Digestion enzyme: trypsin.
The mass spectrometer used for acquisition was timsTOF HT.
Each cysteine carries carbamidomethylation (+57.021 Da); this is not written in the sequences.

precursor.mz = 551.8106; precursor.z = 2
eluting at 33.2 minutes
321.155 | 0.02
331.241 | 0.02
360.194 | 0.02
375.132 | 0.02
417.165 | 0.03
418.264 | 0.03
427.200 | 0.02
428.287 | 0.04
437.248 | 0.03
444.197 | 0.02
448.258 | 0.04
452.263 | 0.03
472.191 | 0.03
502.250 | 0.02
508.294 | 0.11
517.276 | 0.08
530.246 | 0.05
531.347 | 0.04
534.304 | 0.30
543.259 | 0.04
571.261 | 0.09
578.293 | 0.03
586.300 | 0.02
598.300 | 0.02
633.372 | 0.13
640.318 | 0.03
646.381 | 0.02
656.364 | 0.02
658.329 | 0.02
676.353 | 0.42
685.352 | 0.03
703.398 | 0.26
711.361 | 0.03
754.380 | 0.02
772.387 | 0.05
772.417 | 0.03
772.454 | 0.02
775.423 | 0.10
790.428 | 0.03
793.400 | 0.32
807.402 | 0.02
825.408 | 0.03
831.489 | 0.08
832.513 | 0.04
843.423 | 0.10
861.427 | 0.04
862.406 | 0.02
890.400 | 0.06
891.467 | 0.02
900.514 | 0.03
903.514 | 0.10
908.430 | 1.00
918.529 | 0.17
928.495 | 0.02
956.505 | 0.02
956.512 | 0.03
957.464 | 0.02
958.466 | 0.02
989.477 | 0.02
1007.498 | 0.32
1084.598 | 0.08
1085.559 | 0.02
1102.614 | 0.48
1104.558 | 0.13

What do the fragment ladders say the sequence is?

The precursor at m/z 551.8106 with charge 2+ has a neutral mass of 1101.607 Da.

y ladder from the C-terminus, baseline water + proton = 19.018:
y(n) 418.264: +399.246 = an unassigned stretch
y(n) 531.347: +113.083 = L/I
y(n) 646.381: +115.034 = D
y(n) 703.398: +57.017 = G
y(n) 831.489: +128.091 = K
y(n) 918.529: +87.040 = S
Mass difference, last y ion to MH+: 184.08 = tentatively P + S, order unknown

The b series goes from the N-terminus, and its starting value is a proton (1.007):
b(n) 685.352: +684.345 = an unassigned stretch
b(n) 772.387: +87.035 = S
b(n) 843.423: +71.036 = A
b(n) 956.505: +113.082 = L/I
From the final b ion to the whole peptide (MH+ minus water): 128.10 = K

So far the sequence reads (184.08 Da)SKGDLSALK, with masses in place of the unread parts. I and L are not distinguished.

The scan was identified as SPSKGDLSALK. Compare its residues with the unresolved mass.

- SP: calculated 184.085, observed 184.08
Its calculated mass is 1101.603 Da, and the precursor gives 1101.607.

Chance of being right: 0.99
Annotated peaks:
418.264 → y4+
531.347 → y5+
646.381 → y6+
703.398 → y7+
831.489 → y8+
918.529 → y9+
508.294 → y10++
685.352 → b7+
772.387 → b8+
843.423 → b9+
956.505 → b10+
900.514 → y9-H2O+
754.380 → b8-H2O+
825.408 → b9-H2O+
1102.614 → precursor+